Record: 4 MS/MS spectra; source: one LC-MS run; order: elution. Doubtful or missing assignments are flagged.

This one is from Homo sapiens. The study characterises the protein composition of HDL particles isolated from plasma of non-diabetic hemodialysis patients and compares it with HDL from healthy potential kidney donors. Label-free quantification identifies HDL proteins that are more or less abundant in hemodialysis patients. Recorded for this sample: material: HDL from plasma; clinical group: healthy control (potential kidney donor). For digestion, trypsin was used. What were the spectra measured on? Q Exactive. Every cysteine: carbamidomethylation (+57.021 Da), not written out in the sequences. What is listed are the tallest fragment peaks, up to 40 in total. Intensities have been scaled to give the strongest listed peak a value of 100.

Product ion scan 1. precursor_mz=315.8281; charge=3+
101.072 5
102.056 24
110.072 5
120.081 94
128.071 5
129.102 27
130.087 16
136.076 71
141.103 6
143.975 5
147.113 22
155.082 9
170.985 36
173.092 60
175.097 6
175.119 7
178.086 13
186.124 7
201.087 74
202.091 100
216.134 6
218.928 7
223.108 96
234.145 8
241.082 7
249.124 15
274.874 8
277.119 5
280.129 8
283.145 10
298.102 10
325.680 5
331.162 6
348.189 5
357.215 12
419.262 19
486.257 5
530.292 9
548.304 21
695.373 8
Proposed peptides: no reliable match
Observed mass: 944.462 Da

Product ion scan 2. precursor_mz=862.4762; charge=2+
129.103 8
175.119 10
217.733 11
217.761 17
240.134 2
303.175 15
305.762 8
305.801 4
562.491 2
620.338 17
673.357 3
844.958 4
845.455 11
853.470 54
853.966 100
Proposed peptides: unidentified
Observed mass: 1722.938 Da

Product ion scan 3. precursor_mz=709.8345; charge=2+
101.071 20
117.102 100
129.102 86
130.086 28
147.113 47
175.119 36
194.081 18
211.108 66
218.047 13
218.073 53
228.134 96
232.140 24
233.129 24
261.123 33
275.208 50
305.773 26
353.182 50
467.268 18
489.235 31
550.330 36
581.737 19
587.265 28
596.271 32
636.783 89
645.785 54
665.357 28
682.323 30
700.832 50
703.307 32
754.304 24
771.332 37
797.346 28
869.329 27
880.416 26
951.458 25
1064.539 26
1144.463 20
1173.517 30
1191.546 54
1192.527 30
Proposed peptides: unassigned
Observed mass: 1417.654 Da

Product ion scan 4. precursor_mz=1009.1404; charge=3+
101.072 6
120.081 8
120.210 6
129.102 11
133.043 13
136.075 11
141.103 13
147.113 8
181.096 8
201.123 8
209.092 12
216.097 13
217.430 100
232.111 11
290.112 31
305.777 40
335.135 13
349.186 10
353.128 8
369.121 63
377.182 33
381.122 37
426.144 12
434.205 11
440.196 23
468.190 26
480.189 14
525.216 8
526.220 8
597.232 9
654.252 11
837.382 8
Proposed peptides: no peptide assigned
Observed mass: 3024.399 Da